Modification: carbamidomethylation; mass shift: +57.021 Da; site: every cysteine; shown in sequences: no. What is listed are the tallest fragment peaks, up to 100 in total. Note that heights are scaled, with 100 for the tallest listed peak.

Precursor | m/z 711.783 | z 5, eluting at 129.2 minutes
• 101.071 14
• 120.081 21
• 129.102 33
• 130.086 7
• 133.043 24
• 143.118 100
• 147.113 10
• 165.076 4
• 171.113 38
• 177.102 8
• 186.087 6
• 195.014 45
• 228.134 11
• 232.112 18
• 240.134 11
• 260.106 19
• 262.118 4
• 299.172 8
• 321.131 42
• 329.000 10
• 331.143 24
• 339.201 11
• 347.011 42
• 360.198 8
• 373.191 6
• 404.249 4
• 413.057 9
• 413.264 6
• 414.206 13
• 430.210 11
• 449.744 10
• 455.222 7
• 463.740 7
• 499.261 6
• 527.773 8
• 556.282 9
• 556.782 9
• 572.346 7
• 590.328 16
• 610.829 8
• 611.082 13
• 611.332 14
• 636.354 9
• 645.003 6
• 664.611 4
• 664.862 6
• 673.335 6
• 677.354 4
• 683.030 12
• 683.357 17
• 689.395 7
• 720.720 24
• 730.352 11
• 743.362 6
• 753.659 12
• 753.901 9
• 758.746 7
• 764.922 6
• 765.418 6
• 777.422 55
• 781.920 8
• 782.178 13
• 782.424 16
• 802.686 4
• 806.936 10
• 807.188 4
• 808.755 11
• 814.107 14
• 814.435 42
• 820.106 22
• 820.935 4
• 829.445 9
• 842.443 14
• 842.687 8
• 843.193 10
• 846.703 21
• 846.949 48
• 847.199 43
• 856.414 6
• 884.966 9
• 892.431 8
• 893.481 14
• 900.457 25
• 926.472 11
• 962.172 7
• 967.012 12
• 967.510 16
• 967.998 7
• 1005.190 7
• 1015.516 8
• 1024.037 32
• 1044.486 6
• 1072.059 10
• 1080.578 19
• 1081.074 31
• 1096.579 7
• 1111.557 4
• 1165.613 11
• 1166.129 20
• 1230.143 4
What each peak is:
147.113  y1
404.249  y4
590.328  y5
689.395  y6
636.354  y12++
764.922  y14++
893.481  y16++
967.012  y17++
645.003  y17+++
1024.037  y18++
683.030  y18+++
1080.578  y19++
720.720  y19+++
1165.613  y21++
777.422  y21+++
820.106  y22+++
171.113  b2
331.143  b3
430.210  b4
900.457  b9
499.261  b10++
1096.579  b11
884.966  b17++
129.102  y1-H2O
130.086  y1-NH3
1015.516  y18-NH3++
1072.059  y19-NH3++
143.118  a2
299.172  QGI internal
373.191  CVL internal
101.071  imm Q
120.081  imm F
133.043  imm C(cam)
765.418  y14++ isotope
967.510  y17++ isotope
1081.074  y19++ isotope
Putative peptide: AVCVLKGDGPVQGIINFEQKESNGPVKVWGSIK via the M+1 peak (0.90)
PTMs: only the fixed ones; Monoisotopic mass: 3552.8763 Da; Intensity explained: 46%; Backbone bonds with an ion: 17 of 32; Measured neutral mass: 3553.879 Da (M+1 peak)

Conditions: This sample is of Homo sapiens origin. The sample: material: UPS1 protein standard spike-in; dose: 100 fmol UPS1; method: Q Exactive shotgun LC-MS/MS. The proteins underwent trypsin digestion. Precursor fragmentation: HCD.